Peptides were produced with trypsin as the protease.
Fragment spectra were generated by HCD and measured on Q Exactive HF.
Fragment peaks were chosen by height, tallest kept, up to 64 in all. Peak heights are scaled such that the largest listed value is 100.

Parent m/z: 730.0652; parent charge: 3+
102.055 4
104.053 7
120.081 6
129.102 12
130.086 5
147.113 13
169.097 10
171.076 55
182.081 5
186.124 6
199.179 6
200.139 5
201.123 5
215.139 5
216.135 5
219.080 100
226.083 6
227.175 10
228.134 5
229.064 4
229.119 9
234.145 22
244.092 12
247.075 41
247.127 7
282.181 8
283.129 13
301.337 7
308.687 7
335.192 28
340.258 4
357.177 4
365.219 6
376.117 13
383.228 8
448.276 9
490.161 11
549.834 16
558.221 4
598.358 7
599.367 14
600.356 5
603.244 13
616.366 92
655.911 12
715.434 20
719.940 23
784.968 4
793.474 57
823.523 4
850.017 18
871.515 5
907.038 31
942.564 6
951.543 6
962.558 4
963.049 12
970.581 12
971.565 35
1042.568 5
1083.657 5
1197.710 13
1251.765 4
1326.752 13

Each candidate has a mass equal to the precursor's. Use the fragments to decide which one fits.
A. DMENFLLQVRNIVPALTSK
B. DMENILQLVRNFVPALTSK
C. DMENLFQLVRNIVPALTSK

The answer is C, DMENLFQLVRNIVPALTSK.

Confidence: confident
Explained peaks: [(102.055, "E immonium"), (104.053, "M immonium"), (120.081, "F immonium"), (129.102, "y1-H2O"), (130.086, "y1-NH3"), (147.113, "y1"), (169.097, "internal PA"), (200.139, "internal NL-CO"), (215.139, "internal LT"), (216.135, "y2-H2O"), (219.080, "a2"), (226.083, "internal EN-H2O"), (228.134, "internal NL"), (229.064, "b2-H2O"), (234.145, "y2"), (244.092, "internal EN"), (247.075, "b2"), (282.181, "internal PAL"), (308.687, "y6++"), (335.192, "y3"), (357.177, "internal ENL"), (376.117, "b3"), (383.228, "internal PALT"), (448.276, "y4"), (490.161, "b4"), (549.834, "y10++"), (598.358, "y6-H2O"), (599.367, "y11++"), (603.244, "b5"), (616.366, "y6"), (655.911, "y12++"), (715.434, "y7"), (719.940, "y13++"), (784.968, "y14-NH3++"), (793.474, "y14++"), (850.017, "y15++"), (907.038, "y16++"), (942.564, "y9"), (962.558, "y17-H2O++"), (963.049, "y17-NH3++"), (971.565, "y17++")]